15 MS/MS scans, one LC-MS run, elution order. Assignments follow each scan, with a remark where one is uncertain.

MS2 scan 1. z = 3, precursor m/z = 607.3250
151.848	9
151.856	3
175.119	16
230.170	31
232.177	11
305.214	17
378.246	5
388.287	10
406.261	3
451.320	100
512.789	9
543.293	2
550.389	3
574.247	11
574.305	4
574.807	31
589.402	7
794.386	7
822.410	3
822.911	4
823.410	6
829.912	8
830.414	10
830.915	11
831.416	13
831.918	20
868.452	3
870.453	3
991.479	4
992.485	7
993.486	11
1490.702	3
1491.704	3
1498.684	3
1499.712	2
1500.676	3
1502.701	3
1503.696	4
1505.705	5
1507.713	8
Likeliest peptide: [+304.2071]-TSGEDSSNK[+304.2071]ER selected as M+2
Posterior probability: 0.55
Competing matches: -
Fragment annotation: 175.119 y1 +R, 512.789 y6++, 406.261 b1 +[+304.2071]-T, 794.386 b5, 305.214 cleaved tag

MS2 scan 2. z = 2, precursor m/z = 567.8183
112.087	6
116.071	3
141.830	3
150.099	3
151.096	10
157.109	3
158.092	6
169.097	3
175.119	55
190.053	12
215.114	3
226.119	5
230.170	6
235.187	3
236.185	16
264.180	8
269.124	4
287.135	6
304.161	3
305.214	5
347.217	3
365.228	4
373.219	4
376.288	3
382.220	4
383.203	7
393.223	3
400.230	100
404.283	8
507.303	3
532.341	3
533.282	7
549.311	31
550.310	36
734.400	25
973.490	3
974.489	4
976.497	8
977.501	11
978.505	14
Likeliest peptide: [+304.2071]-VQSDPAGR selected as M+1
Posterior probability: 0.95
Competing matches: -
Fragment annotation: 175.119 y1 +R, 400.230 y4 +PAG, 404.283 b1 +[+304.2071]-V, 532.341 b2 +Q, 734.400 b4 +SD, 157.109 y1-H2O, 158.092 y1-NH3, 215.114 y2-NH3, 382.220 y4-H2O, 383.203 y4-NH3, 376.288 a1, 169.097 internal PA, 226.119 internal PAG, 112.087 imm(R-NH3), 305.214 cleaved tag

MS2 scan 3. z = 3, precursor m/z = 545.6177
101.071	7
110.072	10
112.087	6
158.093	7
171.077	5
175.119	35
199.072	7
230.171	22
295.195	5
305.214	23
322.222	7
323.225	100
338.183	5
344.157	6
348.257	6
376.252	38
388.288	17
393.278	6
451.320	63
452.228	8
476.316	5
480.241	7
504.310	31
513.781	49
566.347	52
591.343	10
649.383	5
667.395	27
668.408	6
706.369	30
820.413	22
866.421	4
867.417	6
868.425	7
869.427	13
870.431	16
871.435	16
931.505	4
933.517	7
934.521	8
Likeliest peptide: [+304.2071]-AQSDNM[+15.9949]TDK[+304.2071] selected as M+1
Posterior probability: 0.99
Competing matches: -
Fragment annotation: 451.320 y1 +K[+304.2071], 566.347 y2 +D, 667.395 y3 +T, 376.252 b1 +[+304.2071]-A, 504.310 b2 +Q, 591.343 b3 +S, 706.369 b4 +D, 820.413 b5 +N, 649.383 y3-H2O, 348.257 a1, 476.316 a2, 101.071 imm(Q), 305.214 cleaved tag

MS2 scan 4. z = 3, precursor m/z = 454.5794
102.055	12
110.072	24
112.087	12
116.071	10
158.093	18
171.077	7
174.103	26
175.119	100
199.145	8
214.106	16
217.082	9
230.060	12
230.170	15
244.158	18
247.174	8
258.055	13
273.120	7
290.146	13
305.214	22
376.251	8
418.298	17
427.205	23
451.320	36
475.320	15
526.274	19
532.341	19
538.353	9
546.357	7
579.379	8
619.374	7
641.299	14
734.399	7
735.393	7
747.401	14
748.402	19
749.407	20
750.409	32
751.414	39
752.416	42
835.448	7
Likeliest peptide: [+304.2071]-LGGSTDVHDR selected as M+1
Posterior probability: 0.99
Competing matches: -
Fragment annotation: 175.119 y1 +R, 290.146 y2 +D, 427.205 y3 +H, 214.106 y3++, 526.274 y4 +V, 641.299 y5 +D, 418.298 b1 +[+304.2071]-L, 475.320 b2 +G, 532.341 b3 +G, 619.374 b4 +S, 835.448 b6 +TD, 158.093 y1-NH3, 273.120 y2-NH3, 217.082 internal TD, 110.072 imm(H), 112.087 imm(R-NH3), 305.214 cleaved tag

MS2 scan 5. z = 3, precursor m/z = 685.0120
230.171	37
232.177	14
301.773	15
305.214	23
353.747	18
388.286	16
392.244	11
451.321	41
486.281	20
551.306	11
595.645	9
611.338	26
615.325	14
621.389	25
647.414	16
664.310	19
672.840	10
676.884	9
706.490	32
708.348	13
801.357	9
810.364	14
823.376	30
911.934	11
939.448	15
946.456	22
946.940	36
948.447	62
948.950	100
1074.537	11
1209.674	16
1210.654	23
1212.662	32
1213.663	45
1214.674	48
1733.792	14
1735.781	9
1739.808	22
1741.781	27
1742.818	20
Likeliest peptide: [+304.2071]-SGSGDDEEGSYGRK[+304.2071] selected as M+1
Posterior probability: 0.85
Competing matches: -
Fragment annotation: 451.321 y1 +K[+304.2071], 486.281 y6++, 615.325 y8++ +EE, 672.840 y9++ +D, 392.244 b1 +[+304.2071]-S, 708.348 b5, 823.376 b6 +D, 801.357 b13++, 647.414 y3-NH3, 305.214 cleaved tag

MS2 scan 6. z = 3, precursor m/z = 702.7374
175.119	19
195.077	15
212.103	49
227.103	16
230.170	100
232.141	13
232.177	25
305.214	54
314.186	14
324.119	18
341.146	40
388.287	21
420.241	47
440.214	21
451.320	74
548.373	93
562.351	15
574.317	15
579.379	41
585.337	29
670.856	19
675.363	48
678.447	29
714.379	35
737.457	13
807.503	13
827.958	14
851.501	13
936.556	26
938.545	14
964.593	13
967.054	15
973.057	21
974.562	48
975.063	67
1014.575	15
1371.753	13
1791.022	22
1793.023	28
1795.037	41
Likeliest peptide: [+304.2071]-DTTK[+304.2071]DEEVQK[+304.2071] selected as M+1
Posterior probability: 0.99
Competing matches: -
Fragment annotation: 451.320 y1 +K[+304.2071], 579.379 y2 +Q, 678.447 y3 +V, 420.241 b1 +[+304.2071]-D, 585.337 b5++, 714.379 b7++ +EE, 562.351 y2-NH3, 305.214 cleaved tag

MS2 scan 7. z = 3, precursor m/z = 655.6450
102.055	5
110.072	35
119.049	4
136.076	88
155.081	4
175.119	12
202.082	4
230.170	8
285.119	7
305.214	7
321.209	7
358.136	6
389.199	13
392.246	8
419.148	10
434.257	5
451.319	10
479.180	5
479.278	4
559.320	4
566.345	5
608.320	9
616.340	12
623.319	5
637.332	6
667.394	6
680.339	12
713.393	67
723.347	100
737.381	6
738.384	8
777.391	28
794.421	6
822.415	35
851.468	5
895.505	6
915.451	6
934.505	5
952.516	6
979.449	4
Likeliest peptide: [+304.2071]-SSEDVYSDPGSTM[+15.9949]LR selected as M+1
Posterior probability: 0.99
Competing matches: -
Fragment annotation: 175.119 y1 +R, 623.319 y5, 680.339 y6 +G, 777.391 y7 +P, 389.199 y7++, 979.449 y9 +SD, 392.246 b1 +[+304.2071]-S, 479.278 b2 +S, 608.320 b3 +E, 723.347 b4 +D, 822.415 b5 +V, 559.320 y5-CH4SO, 616.340 y6-CH4SO, 713.393 y7-CH4SO, 915.451 y9-CH4SO, 794.421 a5, 155.081 internal PG, 102.055 imm(E), 136.076 imm(Y), 305.214 cleaved tag

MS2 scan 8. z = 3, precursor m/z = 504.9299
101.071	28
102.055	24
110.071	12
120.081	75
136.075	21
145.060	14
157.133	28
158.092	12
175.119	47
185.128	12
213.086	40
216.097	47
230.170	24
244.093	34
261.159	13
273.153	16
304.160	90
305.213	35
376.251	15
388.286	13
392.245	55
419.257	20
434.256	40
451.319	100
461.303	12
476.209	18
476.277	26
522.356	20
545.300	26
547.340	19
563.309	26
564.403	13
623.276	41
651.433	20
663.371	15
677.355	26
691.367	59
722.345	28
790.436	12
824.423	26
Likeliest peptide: [+304.2071]-NGSQVVFGDER selected as M+1
Posterior probability: 0.99
Competing matches: -
Fragment annotation: 175.119 y1 +R, 304.160 y2 +E, 476.209 y4 +GD, 623.276 y5 +F, 722.345 y6 +V, 419.257 b1 +[+304.2071]-N, 476.277 b2 +G, 563.309 b3 +S, 691.367 b4 +Q, 790.436 b5 +V, 158.092 y1-NH3, 545.300 b3-H2O, 663.371 a4, 145.060 internal GS, 216.097 internal SQ, 101.071 imm(Q), 102.055 imm(E), 120.081 imm(F), 305.213 cleaved tag

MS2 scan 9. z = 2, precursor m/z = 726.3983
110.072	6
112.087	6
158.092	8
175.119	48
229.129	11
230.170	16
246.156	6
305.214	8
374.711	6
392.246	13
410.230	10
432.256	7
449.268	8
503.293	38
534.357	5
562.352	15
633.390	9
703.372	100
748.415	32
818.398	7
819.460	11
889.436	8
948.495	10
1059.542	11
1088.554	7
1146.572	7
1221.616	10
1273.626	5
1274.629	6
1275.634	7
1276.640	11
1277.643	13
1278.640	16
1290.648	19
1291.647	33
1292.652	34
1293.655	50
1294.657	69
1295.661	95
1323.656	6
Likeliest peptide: [+304.2071]-SGLADAEASVAR selected as M+1
Posterior probability: 0.99
Competing matches: -
Fragment annotation: 175.119 y1 +R, 246.156 y2 +A, 432.256 y4 +SV, 503.293 y5 +A, 703.372 y7 +AE, 818.398 y8 +D, 889.436 y9 +A, 1059.542 y11 +GL, 392.246 b1 +[+304.2071]-S, 449.268 b2 +G, 562.352 b3 +L, 633.390 b4 +A, 748.415 b5 +D, 819.460 b6 +A, 948.495 b7 +E, 158.092 y1-NH3, 229.129 y2-NH3, 1088.554 b9-H2O, 534.357 a3, 112.087 imm(R-NH3), 305.214 cleaved tag

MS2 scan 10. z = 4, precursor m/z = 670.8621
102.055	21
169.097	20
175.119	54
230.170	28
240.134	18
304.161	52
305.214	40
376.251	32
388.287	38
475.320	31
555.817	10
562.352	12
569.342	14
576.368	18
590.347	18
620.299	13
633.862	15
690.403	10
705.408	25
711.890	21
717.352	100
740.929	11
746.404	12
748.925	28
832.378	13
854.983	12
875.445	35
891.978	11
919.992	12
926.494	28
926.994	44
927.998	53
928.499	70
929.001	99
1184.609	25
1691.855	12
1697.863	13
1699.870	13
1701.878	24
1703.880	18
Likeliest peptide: [+304.2071]-AVTETEEK[+304.2071]PAALDPSSEAAR
Posterior probability: 0.90
Competing matches: -
Fragment annotation: 175.119 y1 +R, 620.299 y6, 717.352 y7 +P, 832.378 y8 +D, 376.251 b1 +[+304.2071]-A, 475.320 b2 +V, 576.368 b3 +T, 705.408 b4 +E, 748.925 b8++, 240.134 internal PAA, 102.055 imm(E), 305.214 cleaved tag

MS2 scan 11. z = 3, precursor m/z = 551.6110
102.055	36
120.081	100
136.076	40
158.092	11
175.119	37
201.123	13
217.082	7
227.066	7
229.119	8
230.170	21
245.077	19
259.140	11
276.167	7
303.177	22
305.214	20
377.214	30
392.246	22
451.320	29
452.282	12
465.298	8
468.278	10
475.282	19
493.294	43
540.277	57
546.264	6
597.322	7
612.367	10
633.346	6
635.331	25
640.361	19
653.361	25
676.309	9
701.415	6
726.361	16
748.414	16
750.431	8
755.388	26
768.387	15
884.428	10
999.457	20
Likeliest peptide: [+304.2071]-STFDEDLYTTR selected as M+1
Posterior probability: 0.99
Competing matches: -
Fragment annotation: 175.119 y1 +R, 276.167 y2 +T, 377.214 y3 +T, 540.277 y4 +Y, 653.361 y5 +L, 768.387 y6 +D, 392.246 b1 +[+304.2071]-S, 493.294 b2 +T, 640.361 b3 +F, 755.388 b4 +D, 884.428 b5 +E, 999.457 b6 +D, 158.092 y1-NH3, 259.140 y2-NH3, 475.282 b2-H2O, 465.298 a2, 612.367 a3, 201.123 internal DL-CO, 217.082 internal DE-CO, 227.066 internal DE-H2O, 229.119 internal DL, 245.077 internal DE, 102.055 imm(E), 120.081 imm(F), 136.076 imm(Y), 305.214 cleaved tag

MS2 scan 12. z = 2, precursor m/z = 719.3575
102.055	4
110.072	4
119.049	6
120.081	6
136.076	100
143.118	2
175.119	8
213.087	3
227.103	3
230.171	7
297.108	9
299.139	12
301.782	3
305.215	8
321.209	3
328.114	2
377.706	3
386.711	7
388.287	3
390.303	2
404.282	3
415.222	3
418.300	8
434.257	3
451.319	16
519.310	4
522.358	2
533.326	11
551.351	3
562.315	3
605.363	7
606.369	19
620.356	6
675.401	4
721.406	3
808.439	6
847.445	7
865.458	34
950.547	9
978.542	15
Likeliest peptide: [+304.2071]-LDSTSGLYYD
Posterior probability: 0.99
Competing matches: -
Fragment annotation: 297.108 y2 +YD, 418.300 b1 +[+304.2071]-L, 533.326 b2 +D, 620.356 b3 +S, 721.406 b4 +T, 808.439 b5 +S, 865.458 b6 +G, 978.542 b7 +L, 847.445 b6-H2O, 390.303 a1, 950.547 a7, 136.076 imm(Y), 305.215 cleaved tag

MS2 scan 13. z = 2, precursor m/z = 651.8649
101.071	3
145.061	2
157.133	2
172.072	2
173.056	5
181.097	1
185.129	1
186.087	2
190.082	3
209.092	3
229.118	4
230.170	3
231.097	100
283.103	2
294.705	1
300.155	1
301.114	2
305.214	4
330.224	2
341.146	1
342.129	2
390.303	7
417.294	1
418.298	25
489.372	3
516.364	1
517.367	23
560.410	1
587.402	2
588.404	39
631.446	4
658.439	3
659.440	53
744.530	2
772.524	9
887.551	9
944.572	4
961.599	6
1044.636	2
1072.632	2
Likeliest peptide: [+304.2071]-LVAAIDGQPD
Posterior probability: 0.99
Competing matches: -
Fragment annotation: 231.097 y2 +PD, 418.298 b1 +[+304.2071]-L, 517.367 b2 +V, 588.404 b3 +A, 659.440 b4 +A, 772.524 b5 +I, 887.551 b6 +D, 944.572 b7 +G, 1072.632 b8 +Q, 341.146 y3-H2O, 342.129 y3-NH3, 390.303 a1, 489.372 a2, 560.410 a3, 631.446 a4, 744.530 a5, 1044.636 a8, 145.061 internal DG-CO, 157.133 internal AI-CO, 173.056 internal DG, 185.129 internal AI, 186.087 internal GQ, 229.118 internal ID, 300.155 internal AID, 301.114 internal DGQ, 101.071 imm(Q), 305.214 cleaved tag

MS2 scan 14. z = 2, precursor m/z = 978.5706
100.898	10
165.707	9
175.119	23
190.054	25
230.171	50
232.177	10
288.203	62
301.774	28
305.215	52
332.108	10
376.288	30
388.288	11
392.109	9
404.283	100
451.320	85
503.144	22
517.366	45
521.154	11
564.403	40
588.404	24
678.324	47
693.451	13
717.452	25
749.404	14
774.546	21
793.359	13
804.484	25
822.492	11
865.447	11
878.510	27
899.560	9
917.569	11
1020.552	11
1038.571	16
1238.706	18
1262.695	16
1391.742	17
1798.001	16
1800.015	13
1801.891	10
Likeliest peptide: [+304.2071]-VIAESLSEEEIK[+304.2071] selected as M+1
Posterior probability: 0.99
Competing matches: -
Fragment annotation: 451.320 y1 +K[+304.2071], 564.403 y2 +I, 693.451 y3 +E, 822.492 y4 +E, 1038.571 y6 +SE, 1238.706 y8 +SL, 404.283 b1 +[+304.2071]-V, 517.366 b2 +I, 588.404 b3 +A, 717.452 b4 +E, 804.484 b5 +S, 917.569 b6 +L, 1262.695 b9 +SEE, 1391.742 b10 +E, 1020.552 y6-H2O, 899.560 b6-H2O, 376.288 a1, 305.215 cleaved tag

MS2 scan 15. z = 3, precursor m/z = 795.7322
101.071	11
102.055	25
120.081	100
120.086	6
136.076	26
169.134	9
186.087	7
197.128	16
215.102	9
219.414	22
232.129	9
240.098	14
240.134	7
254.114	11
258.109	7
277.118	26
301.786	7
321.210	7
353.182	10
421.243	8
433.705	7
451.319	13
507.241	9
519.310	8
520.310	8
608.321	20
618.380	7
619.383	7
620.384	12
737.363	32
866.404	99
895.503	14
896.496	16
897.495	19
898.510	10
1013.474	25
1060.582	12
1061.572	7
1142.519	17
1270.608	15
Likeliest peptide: [+304.2071]-STDEEFEQLLTNPSSVANV selected as M+1
Posterior probability: 0.90
Competing matches: -
Fragment annotation: 232.129 y2 +NV, 608.321 b3 +[+304.2071]-STD, 737.363 b4 +E, 866.404 b5 +E, 1013.474 b6 +F, 1142.519 b7 +E, 215.102 y2-NH3, 186.087 internal AN, 240.098 internal EQ-H2O, 258.109 internal EQ, 277.118 internal EF, 101.071 imm(Q), 102.055 imm(E), 120.081 imm(F)

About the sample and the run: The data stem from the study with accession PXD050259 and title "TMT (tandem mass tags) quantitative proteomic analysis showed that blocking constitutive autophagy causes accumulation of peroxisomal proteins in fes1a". In terms of species, the sample is from Arabidopsis thaliana. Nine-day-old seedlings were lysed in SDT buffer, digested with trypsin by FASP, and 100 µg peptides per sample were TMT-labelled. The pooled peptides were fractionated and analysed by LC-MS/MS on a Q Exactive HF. Conditions of this sample: material: seedlings; medium: MS solid medium. Enzymatic digestion was performed using trypsin. Acquired on Q Exactive HF with HCD.